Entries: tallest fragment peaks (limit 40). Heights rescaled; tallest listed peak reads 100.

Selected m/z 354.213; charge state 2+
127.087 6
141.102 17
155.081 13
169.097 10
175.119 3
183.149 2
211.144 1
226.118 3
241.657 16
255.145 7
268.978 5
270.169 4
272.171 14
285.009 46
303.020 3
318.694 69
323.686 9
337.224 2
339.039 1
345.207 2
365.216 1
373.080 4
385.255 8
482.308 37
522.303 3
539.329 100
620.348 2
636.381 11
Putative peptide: APGPLPR (99%)
Protein match: Tripartite motif-containing protein 16 (TRIM16, O95361)
Location: 8-14
Ions assigned:
175.119 y1
272.171 y2
385.255 y3
482.308 y4
241.657 y4^2
539.329 y5
270.169 y5^2
636.381 y6
318.694 y6^2
169.097 b2
226.118 b3
255.145 y2-17
522.303 y5-17
141.102 a2
345.207 precursor-18^2
127.087 int(PG-28)
155.081 int(PG)
183.149 int(PL-28)
211.144 int(PL)
365.216 int(PGPL)

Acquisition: Origin (species): Homo sapiens. Fragmentation technique: HCD.